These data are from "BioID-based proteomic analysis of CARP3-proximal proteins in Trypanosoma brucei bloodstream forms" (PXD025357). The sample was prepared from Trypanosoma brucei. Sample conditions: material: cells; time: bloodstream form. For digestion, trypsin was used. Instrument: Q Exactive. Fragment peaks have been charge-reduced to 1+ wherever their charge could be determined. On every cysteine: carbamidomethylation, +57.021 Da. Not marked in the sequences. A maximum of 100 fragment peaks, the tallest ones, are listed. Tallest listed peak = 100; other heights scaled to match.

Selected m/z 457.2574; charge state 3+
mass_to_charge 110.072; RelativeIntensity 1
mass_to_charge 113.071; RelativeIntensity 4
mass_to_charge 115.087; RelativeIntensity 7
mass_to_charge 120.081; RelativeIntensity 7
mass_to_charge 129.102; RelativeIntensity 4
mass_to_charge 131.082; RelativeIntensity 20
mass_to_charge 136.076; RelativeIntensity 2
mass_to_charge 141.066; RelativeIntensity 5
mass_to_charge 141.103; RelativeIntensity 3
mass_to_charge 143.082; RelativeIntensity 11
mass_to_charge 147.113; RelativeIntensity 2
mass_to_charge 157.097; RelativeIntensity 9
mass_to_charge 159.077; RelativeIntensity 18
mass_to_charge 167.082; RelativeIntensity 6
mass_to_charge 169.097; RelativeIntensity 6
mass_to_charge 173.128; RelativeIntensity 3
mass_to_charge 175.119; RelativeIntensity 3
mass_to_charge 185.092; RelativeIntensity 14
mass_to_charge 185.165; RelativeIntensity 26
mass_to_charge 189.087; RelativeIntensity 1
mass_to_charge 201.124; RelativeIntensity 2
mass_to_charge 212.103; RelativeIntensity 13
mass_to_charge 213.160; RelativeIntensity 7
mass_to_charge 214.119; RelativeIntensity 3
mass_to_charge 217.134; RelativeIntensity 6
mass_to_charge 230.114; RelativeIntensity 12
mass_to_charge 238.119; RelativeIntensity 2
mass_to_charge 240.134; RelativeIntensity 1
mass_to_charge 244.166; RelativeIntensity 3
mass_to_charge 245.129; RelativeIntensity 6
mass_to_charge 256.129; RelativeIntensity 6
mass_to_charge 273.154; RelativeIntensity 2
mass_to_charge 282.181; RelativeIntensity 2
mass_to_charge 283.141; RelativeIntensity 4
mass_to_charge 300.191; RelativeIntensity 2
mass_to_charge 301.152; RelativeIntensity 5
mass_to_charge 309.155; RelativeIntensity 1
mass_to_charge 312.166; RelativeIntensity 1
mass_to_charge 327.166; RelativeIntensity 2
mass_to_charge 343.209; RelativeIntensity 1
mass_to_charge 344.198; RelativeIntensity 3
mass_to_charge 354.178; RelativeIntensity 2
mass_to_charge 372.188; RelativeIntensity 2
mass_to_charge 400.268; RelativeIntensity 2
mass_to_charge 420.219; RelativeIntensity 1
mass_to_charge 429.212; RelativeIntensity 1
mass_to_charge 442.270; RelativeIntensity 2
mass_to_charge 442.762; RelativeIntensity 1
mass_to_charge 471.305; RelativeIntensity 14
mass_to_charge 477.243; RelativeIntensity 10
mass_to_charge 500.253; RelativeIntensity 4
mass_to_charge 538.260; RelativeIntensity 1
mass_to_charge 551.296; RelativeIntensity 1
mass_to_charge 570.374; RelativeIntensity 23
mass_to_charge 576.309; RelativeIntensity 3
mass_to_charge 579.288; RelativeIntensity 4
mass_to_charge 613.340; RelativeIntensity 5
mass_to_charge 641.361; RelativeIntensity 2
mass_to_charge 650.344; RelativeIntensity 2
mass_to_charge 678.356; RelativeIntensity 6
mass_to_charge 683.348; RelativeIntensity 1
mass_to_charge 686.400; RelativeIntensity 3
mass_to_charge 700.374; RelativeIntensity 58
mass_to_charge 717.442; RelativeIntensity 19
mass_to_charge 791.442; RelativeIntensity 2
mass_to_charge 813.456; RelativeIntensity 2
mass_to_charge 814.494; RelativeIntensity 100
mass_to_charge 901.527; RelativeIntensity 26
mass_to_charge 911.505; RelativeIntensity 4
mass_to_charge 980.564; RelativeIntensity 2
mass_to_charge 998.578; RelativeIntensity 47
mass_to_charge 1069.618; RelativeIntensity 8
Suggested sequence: ASAAAPSPFVARPK
Chance of being right: 0.99
Calculated monoisotopic mass: 1368.7514 Da
Backbone bonds with an ion: 12 of 13
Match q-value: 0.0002
Precursor neutral mass: 1368.750 Da
Order not shown by the fragments: A1-S2
Explained peaks:
y1	147.113
y2	244.166
y3	400.268
y4	471.305
y5	570.374
y6	717.442
y7	814.494
y8	901.527
y9	998.578
y10	1069.618
b2	159.077
b3	230.114
b4	301.152
b5	372.188
y1-H2O	129.102
y9-H2O	980.564
b2-H2O	141.066
b3-H2O	212.103
b4-H2O	283.141
b5-H2O	354.178
b7-H2O	538.260
a2	131.082
a4	273.154
int. AA-CO	115.087
int. AP-CO	141.103
int. AA	143.082
int. PS-CO	157.097
int. PS-H2O	167.082
int. AP	169.097
int. PS	185.092
int. AAA	214.119
int. PF-CO	217.134
int. APS-H2O	238.119
int. AAP	240.134
int. PF	245.129
int. APS	256.129
int. AAPS	327.166
int. PFV	344.198
int. PSPF	429.212
imm F	120.081